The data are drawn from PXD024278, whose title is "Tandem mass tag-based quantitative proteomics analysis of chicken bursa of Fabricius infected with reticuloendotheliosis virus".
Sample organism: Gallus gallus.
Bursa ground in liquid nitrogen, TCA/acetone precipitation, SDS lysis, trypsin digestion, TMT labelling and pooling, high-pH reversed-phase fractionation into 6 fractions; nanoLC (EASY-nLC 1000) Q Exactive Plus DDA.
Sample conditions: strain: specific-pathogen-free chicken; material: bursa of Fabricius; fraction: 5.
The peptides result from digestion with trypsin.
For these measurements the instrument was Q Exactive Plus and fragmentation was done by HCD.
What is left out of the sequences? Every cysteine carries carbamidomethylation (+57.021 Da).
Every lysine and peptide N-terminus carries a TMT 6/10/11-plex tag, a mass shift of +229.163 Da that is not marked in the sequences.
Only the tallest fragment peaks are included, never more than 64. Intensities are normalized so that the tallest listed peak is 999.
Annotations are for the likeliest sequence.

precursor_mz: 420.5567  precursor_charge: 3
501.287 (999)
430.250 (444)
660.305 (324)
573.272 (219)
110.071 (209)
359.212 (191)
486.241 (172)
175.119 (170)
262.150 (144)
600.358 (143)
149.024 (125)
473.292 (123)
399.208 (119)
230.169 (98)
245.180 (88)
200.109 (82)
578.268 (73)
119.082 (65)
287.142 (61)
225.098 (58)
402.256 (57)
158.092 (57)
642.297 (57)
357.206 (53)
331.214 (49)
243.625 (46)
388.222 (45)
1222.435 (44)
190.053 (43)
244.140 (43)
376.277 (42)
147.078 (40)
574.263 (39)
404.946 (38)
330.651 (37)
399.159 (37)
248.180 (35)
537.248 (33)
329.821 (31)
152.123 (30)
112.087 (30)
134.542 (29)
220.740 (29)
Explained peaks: 175.12 = y1 +R, 262.15 = y2 +S, 399.21 = y3 +H, 200.11 = y3 2+, 486.24 = y4 +S, 243.63 = y4 2+, 573.27 = y5 +S, 287.14 = y5 2+, 660.31 = y6 +S, 330.65 = y6 2+, 359.21 = b1 +E, 430.25 = b2 +A, 501.29 = b3 +A, 600.36 = b4 +V, 158.09 = y1-NH3, 244.14 = y2-H2O, 642.30 = y6-H2O, 331.21 = a1, 402.26 = a2, 473.29 = a3, 225.10 = int(SH), 399.16 = int(SSSH), 110.07 = imm. H, 112.09 = imm. R-NH3, 230.17 = tag ion
Leading candidate: EAAVSSSHSR
Match probability: 99%
Modifications: only the fixed ones; Error: +1.1 ppm; Intensity explained: 82%; Bond coverage: 9 of 9; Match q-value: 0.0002